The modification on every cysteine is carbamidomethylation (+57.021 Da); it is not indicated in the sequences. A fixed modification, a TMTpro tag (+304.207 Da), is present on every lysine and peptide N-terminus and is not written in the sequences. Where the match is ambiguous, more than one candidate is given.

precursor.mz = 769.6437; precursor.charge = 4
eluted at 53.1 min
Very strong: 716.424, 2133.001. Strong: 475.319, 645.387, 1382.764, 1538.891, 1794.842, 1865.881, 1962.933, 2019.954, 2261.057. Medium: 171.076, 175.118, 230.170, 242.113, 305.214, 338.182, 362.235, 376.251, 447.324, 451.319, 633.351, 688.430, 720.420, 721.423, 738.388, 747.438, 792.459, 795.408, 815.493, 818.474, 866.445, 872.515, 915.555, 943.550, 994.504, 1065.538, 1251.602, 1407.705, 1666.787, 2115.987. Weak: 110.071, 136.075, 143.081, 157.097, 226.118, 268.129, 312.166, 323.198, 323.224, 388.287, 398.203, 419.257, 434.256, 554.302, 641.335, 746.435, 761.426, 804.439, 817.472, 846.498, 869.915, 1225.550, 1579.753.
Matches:
- GIP(ox)GAVGAP(ox)GPAGASGDRGEAGAAGPSGPAGPR (prob. 70%)
- something unlisted (prob. 30%)
Measured neutral mass: 3074.546 Da
Annotation: 143.081 is internal AA | 157.097 is internal VG | 171.076 is internal P(ox)G | 175.118 is y1 | 226.118 is internal GPA | 242.113 is internal P(ox)GA | 268.129 is internal P(ox)GP | 305.214 is tag ion | 312.166 is y3-NH3 | 362.235 is b1 | 398.203 is internal P(ox)GAVG | 447.324 is a2 | 475.319 is b2 | 554.302 is y6 | 641.335 is y7 | 645.387 is b4 | 688.430 is a5 | 716.424 is b5 | 738.388 is y8 | 795.408 is y9 | 815.493 is b6 | 866.445 is y10 | 872.515 is b7 | 915.555 is a8 | 943.550 is b8 | 994.504 is y12 | 1065.538 is y13 | 1251.602 is y15 | 1407.705 is y16 | 1579.753 is y18 | 1666.787 is y19 | 1794.842 is y21 | 1865.881 is y22 | 1962.933 is y23 | 2019.954 is y24 | 2115.987 is y25-NH3 | 2133.001 is y25 | 2261.057 is y27

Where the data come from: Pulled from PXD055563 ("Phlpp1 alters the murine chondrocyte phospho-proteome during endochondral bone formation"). The specimen is from Mus musculus. The sample: material: chondrocytes; extract: total protein (unenriched); fraction: 10. Digestion protease: trypsin. Instrument: Orbitrap Fusion Lumos.